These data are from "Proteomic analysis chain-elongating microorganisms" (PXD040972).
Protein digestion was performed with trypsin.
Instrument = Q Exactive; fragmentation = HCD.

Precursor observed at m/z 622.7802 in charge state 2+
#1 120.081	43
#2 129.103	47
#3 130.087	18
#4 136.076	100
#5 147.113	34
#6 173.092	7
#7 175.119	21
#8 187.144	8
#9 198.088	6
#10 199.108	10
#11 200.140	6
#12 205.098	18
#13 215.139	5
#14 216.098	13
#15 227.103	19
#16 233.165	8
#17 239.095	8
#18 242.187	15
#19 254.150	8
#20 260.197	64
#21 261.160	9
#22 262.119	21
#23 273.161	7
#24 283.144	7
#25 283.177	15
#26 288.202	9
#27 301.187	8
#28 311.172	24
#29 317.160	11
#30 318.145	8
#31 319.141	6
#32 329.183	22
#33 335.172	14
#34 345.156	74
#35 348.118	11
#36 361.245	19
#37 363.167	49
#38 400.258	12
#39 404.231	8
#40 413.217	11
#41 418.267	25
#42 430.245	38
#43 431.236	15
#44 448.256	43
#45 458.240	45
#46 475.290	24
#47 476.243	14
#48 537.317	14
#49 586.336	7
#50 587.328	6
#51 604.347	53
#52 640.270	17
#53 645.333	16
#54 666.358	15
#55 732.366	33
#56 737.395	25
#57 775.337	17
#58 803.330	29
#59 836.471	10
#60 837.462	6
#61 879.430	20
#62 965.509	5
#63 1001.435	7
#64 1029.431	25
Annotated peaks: {"y1": 175.119, "y2": 288.202, "y6": 645.333, "y7": 732.366, "y8": 879.430, "b3-H2O": 348.118, "Imm-F": 120.081, "Imm-Y": 136.076}
Match: DSYFSGGNEIR (confidence 99%)
Monoisotopic mass: 1243.5469 Da; Error: -0.9 ppm; Bond coverage: 5 of 10; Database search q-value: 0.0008